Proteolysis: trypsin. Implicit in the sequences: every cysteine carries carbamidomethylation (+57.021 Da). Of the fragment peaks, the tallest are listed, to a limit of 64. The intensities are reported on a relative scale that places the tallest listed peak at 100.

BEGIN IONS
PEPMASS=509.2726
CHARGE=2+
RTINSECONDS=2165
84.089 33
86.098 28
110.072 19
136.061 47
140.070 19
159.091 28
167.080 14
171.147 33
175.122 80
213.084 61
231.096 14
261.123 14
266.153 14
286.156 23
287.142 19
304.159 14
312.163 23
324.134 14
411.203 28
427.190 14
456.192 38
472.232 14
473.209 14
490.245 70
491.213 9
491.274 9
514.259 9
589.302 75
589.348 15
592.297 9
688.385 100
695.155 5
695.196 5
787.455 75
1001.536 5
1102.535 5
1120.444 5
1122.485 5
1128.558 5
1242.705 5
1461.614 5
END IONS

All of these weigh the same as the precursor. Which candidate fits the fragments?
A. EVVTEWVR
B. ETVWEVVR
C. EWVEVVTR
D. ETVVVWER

Candidate D. Ion matches (b and y): 2 for A, 4 for B, 1 for C and 7 for D.

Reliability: confident, 99%
Ions assigned:
m/z 159.091: imm W
m/z 175.122: y1
m/z 213.084: b2-H2O
m/z 231.096: b2
m/z 286.156: y2-H2O
m/z 287.142: y2-NH3
m/z 304.159: y2
m/z 312.163: b3-H2O
m/z 472.232: y3-H2O
m/z 473.209: y3-NH3
m/z 490.245: y3
m/z 589.302: y4
m/z 688.385: y5
m/z 787.455: y6